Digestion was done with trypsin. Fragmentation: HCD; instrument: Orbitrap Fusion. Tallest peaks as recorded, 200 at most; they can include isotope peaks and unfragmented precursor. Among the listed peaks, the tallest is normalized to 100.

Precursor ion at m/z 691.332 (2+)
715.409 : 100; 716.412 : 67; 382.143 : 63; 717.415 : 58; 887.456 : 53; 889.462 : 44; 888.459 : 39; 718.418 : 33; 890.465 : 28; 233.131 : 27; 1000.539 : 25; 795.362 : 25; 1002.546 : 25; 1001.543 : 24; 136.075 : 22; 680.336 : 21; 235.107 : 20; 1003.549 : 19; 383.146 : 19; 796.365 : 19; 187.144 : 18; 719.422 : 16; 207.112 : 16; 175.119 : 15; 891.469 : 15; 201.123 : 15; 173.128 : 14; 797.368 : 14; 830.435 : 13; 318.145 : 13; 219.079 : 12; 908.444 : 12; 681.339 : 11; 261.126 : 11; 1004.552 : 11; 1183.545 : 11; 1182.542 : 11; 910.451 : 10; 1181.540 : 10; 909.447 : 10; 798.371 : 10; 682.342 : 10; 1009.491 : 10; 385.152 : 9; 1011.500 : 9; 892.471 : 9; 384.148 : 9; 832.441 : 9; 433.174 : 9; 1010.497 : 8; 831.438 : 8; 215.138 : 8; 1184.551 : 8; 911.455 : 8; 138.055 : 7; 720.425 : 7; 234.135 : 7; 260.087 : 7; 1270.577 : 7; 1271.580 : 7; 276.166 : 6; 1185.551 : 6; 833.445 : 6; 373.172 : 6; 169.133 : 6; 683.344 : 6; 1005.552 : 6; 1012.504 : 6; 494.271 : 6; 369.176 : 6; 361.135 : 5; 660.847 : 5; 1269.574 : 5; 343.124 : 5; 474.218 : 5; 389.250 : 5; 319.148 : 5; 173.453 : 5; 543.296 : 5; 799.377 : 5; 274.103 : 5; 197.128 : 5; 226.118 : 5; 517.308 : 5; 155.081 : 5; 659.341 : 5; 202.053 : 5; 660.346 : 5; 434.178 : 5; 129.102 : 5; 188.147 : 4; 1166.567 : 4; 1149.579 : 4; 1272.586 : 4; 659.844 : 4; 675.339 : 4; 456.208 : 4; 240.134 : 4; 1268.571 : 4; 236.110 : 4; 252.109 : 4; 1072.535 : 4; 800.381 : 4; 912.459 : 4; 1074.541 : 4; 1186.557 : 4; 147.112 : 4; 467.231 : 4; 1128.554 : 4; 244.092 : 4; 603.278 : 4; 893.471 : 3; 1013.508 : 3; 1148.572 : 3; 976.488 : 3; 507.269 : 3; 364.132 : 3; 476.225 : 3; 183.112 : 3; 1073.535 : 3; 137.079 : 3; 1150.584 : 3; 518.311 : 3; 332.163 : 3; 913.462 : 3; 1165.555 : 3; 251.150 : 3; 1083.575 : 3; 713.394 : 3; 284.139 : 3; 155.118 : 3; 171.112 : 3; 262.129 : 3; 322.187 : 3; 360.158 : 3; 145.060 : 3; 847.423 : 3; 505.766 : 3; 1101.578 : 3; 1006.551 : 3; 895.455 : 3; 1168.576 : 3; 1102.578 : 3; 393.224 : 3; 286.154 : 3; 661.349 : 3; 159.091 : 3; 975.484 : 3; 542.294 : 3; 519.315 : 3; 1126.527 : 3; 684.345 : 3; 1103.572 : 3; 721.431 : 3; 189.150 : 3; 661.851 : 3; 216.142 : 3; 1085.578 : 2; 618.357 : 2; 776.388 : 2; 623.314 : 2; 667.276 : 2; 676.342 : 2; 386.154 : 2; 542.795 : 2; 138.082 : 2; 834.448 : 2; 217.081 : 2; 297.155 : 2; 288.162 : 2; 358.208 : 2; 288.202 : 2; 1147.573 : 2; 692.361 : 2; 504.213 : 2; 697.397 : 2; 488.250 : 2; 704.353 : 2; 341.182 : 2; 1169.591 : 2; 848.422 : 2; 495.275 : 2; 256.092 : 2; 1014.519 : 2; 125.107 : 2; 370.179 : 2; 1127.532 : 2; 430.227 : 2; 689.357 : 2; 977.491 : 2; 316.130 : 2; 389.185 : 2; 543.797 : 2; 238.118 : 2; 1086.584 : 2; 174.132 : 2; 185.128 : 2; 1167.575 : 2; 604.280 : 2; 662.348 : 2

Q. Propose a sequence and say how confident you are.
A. LSGDTLDGETAFR
Assignment confidence: 99%

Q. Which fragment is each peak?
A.
ion	m/z
a2	173.128
a2 isotope	174.132
y1	175.119
b2-H2O	183.112
b2	201.123
b3-H2O	240.134
y2	322.187
b4	373.172
y3	393.224
b5-H2O	456.208
b5	474.218
y4	494.271
y4 isotope	495.275
y5	623.314
y6	680.336
y6 isotope	681.339
y6 2nd isotope	682.342
y6 3rd isotope	683.344
y7	795.362
y7 isotope	796.365
y7 2nd isotope	797.368
y7 3rd isotope	798.371
y8	908.444
y8 isotope	909.447
y8 2nd isotope	910.451
y8 3rd isotope	911.455
y9	1009.491
y9 isotope	1010.497
y9 2nd isotope	1011.500
y9 3rd isotope	1012.504
y11	1181.540
y11 isotope	1182.542
y11 2nd isotope	1183.545
y11 3rd isotope	1184.551
y12	1268.571
y12 isotope	1269.574
y12 2nd isotope	1270.577
y12 3rd isotope	1271.580
Probable co-eluting peptide: YAM(ox)IGDPTGALTR (2+), giving b2 235.107, y2 276.166, b3 382.143, y3 389.250, y5 517.308, y6 618.357, b6 667.276, y7 715.409, y8 830.435, y9 887.456, y10 1000.539, y11 1147.573